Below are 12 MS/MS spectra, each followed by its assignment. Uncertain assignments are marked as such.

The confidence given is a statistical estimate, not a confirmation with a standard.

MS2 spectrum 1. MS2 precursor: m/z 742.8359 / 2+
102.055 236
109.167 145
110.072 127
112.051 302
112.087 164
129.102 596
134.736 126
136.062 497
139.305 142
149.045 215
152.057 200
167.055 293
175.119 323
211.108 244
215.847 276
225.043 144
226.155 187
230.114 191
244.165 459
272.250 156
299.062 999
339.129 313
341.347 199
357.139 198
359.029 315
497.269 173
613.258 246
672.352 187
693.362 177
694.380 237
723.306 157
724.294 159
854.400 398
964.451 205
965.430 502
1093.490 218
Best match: none found

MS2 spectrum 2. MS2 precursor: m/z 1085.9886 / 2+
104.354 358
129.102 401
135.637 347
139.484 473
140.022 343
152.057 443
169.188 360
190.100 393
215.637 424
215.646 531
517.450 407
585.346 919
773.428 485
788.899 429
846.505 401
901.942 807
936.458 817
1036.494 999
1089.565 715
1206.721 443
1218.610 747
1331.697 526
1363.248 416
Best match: none found

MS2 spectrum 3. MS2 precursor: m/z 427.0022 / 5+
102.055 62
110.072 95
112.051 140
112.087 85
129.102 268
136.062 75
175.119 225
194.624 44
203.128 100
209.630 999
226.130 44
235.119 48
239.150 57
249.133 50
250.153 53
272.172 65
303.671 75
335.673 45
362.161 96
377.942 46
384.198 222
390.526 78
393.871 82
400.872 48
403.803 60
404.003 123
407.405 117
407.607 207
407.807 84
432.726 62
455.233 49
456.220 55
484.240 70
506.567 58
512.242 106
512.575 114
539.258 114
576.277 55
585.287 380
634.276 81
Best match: no reliable match

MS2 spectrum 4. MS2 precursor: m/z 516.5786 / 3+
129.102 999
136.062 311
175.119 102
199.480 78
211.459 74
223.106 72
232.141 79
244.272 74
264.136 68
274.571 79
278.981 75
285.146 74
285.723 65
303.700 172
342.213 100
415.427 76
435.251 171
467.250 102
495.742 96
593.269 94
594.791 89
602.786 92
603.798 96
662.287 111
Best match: no confident match

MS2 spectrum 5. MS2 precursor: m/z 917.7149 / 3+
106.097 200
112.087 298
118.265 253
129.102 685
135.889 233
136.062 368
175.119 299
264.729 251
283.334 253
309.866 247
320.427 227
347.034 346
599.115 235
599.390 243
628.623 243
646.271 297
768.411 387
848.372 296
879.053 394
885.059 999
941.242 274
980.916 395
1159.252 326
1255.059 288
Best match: unassigned

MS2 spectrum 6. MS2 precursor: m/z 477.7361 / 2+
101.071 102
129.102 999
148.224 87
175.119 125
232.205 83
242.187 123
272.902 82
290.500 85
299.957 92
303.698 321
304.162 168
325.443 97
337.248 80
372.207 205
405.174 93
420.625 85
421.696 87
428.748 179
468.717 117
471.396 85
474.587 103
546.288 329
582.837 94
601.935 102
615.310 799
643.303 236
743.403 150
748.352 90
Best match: not identified

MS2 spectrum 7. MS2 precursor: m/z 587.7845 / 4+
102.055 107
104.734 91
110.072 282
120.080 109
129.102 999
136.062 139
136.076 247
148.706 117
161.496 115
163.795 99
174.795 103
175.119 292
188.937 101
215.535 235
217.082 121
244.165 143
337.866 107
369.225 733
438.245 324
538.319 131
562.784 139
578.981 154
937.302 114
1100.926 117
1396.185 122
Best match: none found

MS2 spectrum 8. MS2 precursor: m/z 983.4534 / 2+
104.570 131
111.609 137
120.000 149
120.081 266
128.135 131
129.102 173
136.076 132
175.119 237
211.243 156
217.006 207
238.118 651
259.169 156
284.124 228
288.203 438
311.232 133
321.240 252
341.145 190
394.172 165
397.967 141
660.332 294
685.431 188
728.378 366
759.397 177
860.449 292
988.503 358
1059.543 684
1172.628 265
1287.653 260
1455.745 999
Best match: no peptide assigned

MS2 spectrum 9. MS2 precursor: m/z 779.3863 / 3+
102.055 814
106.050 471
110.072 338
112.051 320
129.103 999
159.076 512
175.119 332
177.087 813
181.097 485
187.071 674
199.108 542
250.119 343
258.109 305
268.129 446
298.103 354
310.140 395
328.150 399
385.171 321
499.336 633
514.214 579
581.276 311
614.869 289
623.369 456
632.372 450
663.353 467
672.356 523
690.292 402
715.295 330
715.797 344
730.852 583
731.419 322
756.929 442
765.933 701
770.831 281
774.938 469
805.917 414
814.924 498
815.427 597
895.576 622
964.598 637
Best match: no confident match

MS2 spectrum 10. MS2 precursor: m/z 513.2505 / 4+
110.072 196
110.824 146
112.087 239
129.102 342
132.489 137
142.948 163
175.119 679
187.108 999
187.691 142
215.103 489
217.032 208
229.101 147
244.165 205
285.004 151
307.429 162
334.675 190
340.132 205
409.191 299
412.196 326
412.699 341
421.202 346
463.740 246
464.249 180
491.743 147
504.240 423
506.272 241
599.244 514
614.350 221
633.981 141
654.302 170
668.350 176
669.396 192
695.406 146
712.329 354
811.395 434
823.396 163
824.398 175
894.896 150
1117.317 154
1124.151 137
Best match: not identified

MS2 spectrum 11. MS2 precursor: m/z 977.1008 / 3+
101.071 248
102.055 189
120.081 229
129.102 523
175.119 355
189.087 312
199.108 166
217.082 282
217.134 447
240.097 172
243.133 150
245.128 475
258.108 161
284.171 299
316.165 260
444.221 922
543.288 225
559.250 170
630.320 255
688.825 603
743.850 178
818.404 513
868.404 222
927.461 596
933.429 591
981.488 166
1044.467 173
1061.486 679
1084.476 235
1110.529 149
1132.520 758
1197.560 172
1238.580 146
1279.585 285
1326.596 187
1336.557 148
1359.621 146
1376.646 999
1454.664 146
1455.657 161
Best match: unidentified

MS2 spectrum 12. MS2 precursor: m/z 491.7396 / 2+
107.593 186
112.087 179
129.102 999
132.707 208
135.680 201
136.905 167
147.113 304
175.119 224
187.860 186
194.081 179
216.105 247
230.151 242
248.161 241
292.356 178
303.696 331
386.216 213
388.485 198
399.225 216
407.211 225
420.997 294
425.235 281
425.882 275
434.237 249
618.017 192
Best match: unknown

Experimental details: Sampled organism(s): Homo sapiens. Urea lysis, reduction and alkylation, Lys-C/trypsin digestion, C18 desalting, TMT 6-plex labelling, IMAC phosphopeptide enrichment; nano-LC C18 90 min gradient, Q Exactive HF, top-10 data-dependent acquisition. Measured on Q Exactive HF.